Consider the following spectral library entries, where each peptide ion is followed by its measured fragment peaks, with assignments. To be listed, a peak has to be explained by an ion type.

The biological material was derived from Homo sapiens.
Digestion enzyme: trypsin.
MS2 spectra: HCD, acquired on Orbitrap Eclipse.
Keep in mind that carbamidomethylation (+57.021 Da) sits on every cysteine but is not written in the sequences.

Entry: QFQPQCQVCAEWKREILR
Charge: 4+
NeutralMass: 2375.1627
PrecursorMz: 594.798
peaks:
  133.042: 9  # C(cam) immonium
  175.119: 6  # y1
  226.118: 13  # int(QP)
  259.107: 8  # b2-NH3
  276.133: 11  # b2
  289.096: 7  # int(QC)
  386.180: 19  # b3-H2O
  387.167: 13  # b3-NH3
  404.191: 19  # b3
  454.243: 8  # y10 3+
  500.807: 8  # y7 2+
  514.208: 7  # int(QPQC)
  565.328: 8  # y8 2+
  600.845: 24  # y9 2+
  611.291: 8  # b5-H2O
  629.300: 6  # b5
  658.332: 55  # y15 3+
  672.345: 6  # y10-NH3 2+
  672.853: 7  # y10-NH3 2+ isotope
  680.860: 100  # y10 2+
  730.395: 57  # y11 2+
  785.909: 11  # y12-NH3 2+
  794.423: 25  # y12 2+
  794.923: 27  # y12 2+ isotope
  865.927: 7  # y13-NH3 2+
  866.434: 8  # y13-NH3 2+ isotope
  874.438: 45  # y13 2+
P(correct): 99%

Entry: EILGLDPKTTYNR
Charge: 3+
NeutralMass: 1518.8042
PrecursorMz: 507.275
peaks:
  143.117: 8  # int(LG-CO)
  171.113: 13  # int(LG)
  215.140: 46  # a2
  226.155: 22  # int(PK)
  243.135: 10  # b2
  284.200: 6  # int(ILG)
  338.209: 10  # b3-H2O
  391.715: 9  # y6 2+
  395.233: 8  # b4-H2O
  399.226: 22  # int(LGLD)
  431.235: 17  # y7-H2O 2+
  440.240: 100  # y7 2+
  553.275: 11  # y4
  554.296: 7  # y9 2+
  582.807: 68  # y10 2+
  639.350: 59  # y11 2+
  654.325: 51  # y5
  782.416: 12  # y6
  879.472: 38  # y7
  994.492: 6  # y8
P(correct): 99%

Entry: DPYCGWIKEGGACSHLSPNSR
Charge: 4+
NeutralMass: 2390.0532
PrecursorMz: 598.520
peaks:
  110.071: 20  # H immonium
  136.075: 73  # Y immonium
  185.091: 70  # a2
  213.086: 37  # b2
  244.108: 16  # int(GW)
  376.148: 19  # b3
  404.138: 20  # int(CGW)
  405.714: 14  # y7 2+
  473.247: 49  # y4
  500.572: 22  # y14 3+
  560.278: 99  # y5
  569.764: 44  # y20 4+
  570.015: 65  # y20 4+ isotope
  570.265: 44  # y20 4+ 2nd isotope
  593.272: 13  # y11 2+
  619.300: 54  # y17 3+
  621.787: 49  # y12 2+
  672.645: 100  # y18 3+
  677.300: 19  # y13-H2O 2+
  686.308: 74  # y13 2+
  726.999: 91  # y19 3+
  750.354: 76  # y14 2+
  779.279: 14  # b6
  806.898: 29  # y15 2+
  810.418: 15  # y7
  897.450: 15  # y8
P(correct): 99%